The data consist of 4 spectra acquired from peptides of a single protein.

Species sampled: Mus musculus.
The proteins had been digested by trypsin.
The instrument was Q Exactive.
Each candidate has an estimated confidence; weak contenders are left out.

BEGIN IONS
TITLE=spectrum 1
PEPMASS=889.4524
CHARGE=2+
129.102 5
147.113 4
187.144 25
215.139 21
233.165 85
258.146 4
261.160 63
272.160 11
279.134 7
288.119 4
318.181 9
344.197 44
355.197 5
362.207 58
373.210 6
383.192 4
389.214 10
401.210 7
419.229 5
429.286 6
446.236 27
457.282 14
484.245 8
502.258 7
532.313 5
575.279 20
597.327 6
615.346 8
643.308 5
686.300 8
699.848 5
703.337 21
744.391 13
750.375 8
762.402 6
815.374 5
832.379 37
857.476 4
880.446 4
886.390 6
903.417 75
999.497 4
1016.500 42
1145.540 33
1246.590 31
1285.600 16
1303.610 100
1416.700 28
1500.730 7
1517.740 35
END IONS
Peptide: FITLGTEIAEQEGNQK, probability 99%
Peak assignments:
- y12+, 1303.61
- a2+, 233.17
- y8+, 903.42
- b2+, 261.16
- b3+, 362.21
- b3-H2O+, 344.20
- y9+, 1016.50
- y7+, 832.38
- y14+, 1517.74
- y10+, 1145.54
- y11+, 1246.59
- y13+, 1416.70
- y4+, 446.24
- IT-CO internal, 187.14
- IT internal, 215.14
- y6+, 703.34
- y5+, 575.28
- y12-H2O+, 1285.60
- b4-H2O+, 457.28
- b7-H2O+, 744.39
- TLG internal, 272.16
- y3+, 389.21
- b6-H2O+, 615.35
- y14-H2O++, 750.38
- y14-NH3+, 1500.73
- TLGT internal, 373.21
- b7+, 762.40
- y8-NH3+, 886.39
- y1-H2O+, 129.10
- b5+, 532.31
- y12-H2O++, 643.31
- y13-H2O++, 699.85
- y1+, 147.11
- y2-NH3+, 258.15
- GTE internal, 288.12
- b8-H2O+, 857.48
- p-H2O++, 880.45

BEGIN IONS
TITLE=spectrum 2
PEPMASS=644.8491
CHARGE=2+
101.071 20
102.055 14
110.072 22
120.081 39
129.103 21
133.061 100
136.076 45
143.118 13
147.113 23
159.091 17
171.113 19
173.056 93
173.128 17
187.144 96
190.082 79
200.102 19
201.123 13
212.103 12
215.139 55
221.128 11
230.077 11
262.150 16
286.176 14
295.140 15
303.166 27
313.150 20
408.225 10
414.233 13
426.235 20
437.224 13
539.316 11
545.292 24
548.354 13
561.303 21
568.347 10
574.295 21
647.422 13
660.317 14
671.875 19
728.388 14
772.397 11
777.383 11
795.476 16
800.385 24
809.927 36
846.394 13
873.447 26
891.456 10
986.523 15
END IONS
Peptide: TLAQFPNTLLGN, probability 99%
Peak assignments:
- y1+, 133.06
- a2+, 187.14
- y2-NH3+, 173.06
- y2+, 190.08
- b2+, 215.14
- immonium F, 120.08
- y3+, 303.17
- b8+, 873.45
- b5+, 561.30
- immonium Q, 101.07
- PNT internal, 313.15
- PNTL internal, 426.24
- LG internal, 171.11
- AQ internal, 200.10
- PNT-H2O internal, 295.14
- b9+, 986.52
- b3+, 286.18
- y7+, 728.39
- LG-CO internal, 143.12
- b4+, 414.23
- PN internal, 212.10
- PNTLL internal, 539.32
- b7+, 772.40

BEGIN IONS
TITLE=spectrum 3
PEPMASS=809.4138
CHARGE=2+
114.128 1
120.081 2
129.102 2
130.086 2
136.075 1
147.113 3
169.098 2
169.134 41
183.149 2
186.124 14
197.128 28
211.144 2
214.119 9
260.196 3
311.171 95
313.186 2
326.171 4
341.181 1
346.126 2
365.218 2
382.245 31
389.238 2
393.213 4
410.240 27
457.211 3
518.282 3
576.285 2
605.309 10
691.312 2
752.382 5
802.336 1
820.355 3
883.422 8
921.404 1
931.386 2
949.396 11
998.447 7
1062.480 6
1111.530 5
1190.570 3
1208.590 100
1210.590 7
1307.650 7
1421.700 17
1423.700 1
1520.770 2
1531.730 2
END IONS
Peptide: PVNVPLDMFSEEIK, probability 99%
Peak assignments:
- y10+, 1208.59
- b3+, 311.17
- a2+, 169.13
- a4+, 382.25
- b2+, 197.13
- b4+, 410.24
- y12+, 1421.70
- VN-CO internal, 186.12
- y5+, 605.31
- VN internal, 214.12
- y7+, 883.42
- y8+, 998.45
- y11+, 1307.65
- y6+, 752.38
- y9+, 1111.53
- PLD internal, 326.17
- b4-NH3+, 393.21
- y1+, 147.11
- y2+, 260.20
- PLDM internal, 457.21
- y4+, 518.28
- y10-H2O+, 1190.57
- immonium F, 120.08
- y1-H2O+, 129.10
- y1-NH3+, 130.09
- PL-CO internal, 183.15
- PL internal, 211.14
- VNV internal, 313.19
- SEE internal, 346.13
- y3+, 389.24
- PLDMFS internal, 691.31
- y13+, 1520.77

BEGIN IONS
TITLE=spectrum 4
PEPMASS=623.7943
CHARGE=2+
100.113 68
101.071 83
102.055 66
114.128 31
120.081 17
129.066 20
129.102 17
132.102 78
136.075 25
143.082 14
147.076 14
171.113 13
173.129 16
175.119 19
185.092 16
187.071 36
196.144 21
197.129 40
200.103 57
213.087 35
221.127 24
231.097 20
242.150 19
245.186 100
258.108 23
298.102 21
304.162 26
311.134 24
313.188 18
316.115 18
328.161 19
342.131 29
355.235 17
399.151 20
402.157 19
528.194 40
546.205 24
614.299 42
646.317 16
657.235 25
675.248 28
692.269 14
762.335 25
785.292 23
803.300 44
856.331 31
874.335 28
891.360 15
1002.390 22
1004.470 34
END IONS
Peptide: ETEGEEQAQLL, probability 99%
Peak assignments:
- y2+, 245.19
- immonium Q, 101.07
- y1+, 132.10
- a1+, 102.06
- QA internal, 200.10
- b7+, 803.30
- b5-H2O+, 528.19
- EG internal, 187.07
- b2-H2O+, 213.09
- b8-H2O+, 856.33
- b3-H2O+, 342.13
- b6+, 675.25
- b8+, 874.34
- b6-H2O+, 657.24
- b5+, 546.21
- EQ internal, 258.11
- b7-H2O+, 785.29
- b9+, 1002.39
- EGE-H2O internal, 298.10
- b2+, 231.10
- b4-H2O+, 399.15
- QL internal, 242.15
- QAQ internal, 328.16
- AQL internal, 313.19
- EGE internal, 316.12
- y3-H2O+, 355.24

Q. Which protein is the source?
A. Potassium voltage-gated channel subfamily A member 1 (Kcna1, P16388).

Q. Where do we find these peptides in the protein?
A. TLAQFPNTLLGN (54-65), PVNVPLDMFSEEIK (105-118), FITLGTEIAEQEGNQK (266-281), ETEGEEQAQLL (418-428).

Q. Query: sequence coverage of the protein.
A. They cover 11% of the protein, 53 of its 495 residues.